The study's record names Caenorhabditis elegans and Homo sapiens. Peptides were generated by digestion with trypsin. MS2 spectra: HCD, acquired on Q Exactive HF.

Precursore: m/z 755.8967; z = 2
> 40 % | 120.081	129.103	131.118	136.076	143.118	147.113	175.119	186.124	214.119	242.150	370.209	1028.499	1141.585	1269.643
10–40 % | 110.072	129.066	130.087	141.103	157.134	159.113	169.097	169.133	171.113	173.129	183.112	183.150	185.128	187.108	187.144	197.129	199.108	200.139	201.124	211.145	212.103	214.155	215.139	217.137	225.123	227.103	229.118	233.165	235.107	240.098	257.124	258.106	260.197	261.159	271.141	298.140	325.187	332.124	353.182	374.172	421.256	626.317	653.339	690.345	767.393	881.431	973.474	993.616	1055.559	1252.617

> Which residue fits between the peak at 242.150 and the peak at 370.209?
The gap is 128.059, which matches glutamine (Q), residue mass 128.059.

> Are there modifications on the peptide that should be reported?
No modification to report.

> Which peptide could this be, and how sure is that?
LQQLFNNTMFVR (99%)

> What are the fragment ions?
175.119 -> y1+, 421.256 -> y3+, 653.339 -> y5+, 767.393 -> y6+, 881.431 -> y7+, 1028.499 -> y8+, 1141.585 -> y9+, 1269.643 -> y10+, 242.150 -> b2+, 370.209 -> b3+, 1252.617 -> y10-NH3+, 626.317 -> y10-H2O++, 690.345 -> y11-H2O++, 225.123 -> b2-NH3+, 353.182 -> b3-NH3+, 214.155 -> a2+, 120.081 -> imm. F